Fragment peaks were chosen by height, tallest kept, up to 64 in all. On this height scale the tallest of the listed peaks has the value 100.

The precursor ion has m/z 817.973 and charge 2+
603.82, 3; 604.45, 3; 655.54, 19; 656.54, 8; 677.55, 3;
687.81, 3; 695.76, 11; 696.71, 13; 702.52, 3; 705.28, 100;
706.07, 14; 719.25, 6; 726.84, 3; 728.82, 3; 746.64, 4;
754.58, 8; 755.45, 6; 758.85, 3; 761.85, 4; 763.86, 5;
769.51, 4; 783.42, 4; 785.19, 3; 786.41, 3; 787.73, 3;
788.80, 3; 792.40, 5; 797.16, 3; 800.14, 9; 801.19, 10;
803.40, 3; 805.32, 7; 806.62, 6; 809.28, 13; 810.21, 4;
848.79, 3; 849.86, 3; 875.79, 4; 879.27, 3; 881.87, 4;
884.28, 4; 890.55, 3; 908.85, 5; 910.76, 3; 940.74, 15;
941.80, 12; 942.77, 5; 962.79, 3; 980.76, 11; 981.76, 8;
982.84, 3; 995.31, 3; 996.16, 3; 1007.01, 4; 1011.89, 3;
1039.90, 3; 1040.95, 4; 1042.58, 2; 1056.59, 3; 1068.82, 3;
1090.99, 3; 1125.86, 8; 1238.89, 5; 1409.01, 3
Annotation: 655.54 (y6), 754.58 (y7 +V), 940.74 (y8 +W), 1409.01 (y13), 705.28 (y13^2), 980.76 (b9), 677.55 (b7-H2O), 962.79 (b9-H2O), 809.28 (p-H2O^2), 981.76 (b9 isotope)
First choice: ILPNGTVWVPNLVGR
Match confidence: near certain, 99%
Other contenders: none found
Calculated monoisotopic mass: 1633.9304 Da; Matched intensity: 42%; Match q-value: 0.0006; Neutral mass: 1633.931 Da; Order not fixed by the main ion series: P3-V7, P10-R15

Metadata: The material is from Selaginella moellendorffii. Protease for the digest: trypsin. Mass spectrometer: Orbitrap Fusion Lumos. Low-resolution MS/MS; allow 0.5 m/z on fragment masses.